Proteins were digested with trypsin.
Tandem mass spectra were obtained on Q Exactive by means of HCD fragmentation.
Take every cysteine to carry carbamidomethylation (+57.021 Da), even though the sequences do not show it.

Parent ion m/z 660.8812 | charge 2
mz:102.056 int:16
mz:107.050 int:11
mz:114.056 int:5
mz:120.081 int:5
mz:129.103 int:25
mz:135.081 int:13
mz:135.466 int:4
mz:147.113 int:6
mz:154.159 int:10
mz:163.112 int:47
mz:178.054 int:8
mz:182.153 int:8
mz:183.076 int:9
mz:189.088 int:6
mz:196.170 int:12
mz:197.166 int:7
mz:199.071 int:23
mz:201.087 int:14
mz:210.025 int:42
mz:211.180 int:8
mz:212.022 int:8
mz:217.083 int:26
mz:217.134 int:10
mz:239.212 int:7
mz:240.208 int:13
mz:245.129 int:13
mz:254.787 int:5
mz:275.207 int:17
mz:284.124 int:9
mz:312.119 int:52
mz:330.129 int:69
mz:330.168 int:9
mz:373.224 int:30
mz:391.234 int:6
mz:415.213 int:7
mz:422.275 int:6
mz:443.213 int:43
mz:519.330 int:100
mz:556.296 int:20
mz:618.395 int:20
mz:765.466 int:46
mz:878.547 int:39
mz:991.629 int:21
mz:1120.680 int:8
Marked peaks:
| m/z | ion |
|---|---|
| 147.113 | y(1) |
| 275.207 | y(2) |
| 422.275 | y(3) |
| 519.330 | y(4) |
| 618.395 | y(5) |
| 765.466 | y(6) |
| 878.547 | y(7) |
| 991.629 | y(8) |
| 1120.680 | y(9) |
| 114.056 | b(1) |
| 201.087 | b(2) |
| 330.129 | b(3) |
| 443.213 | b(4) |
| 556.296 | b(5) |
| 129.103 | y(1)-H2O |
| 183.076 | b(2)-H2O |
| 312.119 | b(3)-H2O |
| 189.088 | SE-CO internal |
| 199.071 | SE-H2O internal |
| 217.083 | SE internal |
| 217.134 | PF-CO internal |
| 245.129 | PF internal |
| 330.168 | SEL internal |
| 373.224 | PFK internal |
| 102.056 | immonium E |
| 120.081 | immonium F |
Proposed peptide: [Acetyl]-ASELLFVPFKK
P(correct): 0.99
Modifications: acetylation on the N-terminus; Formula: C65H101N13O16; Monoisotopic mass: 1319.7489 Da; Explained intensity: 74%; Bond coverage: 10 of 10; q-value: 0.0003; Neutral mass: 1319.748 Da; Order not shown by the fragments: none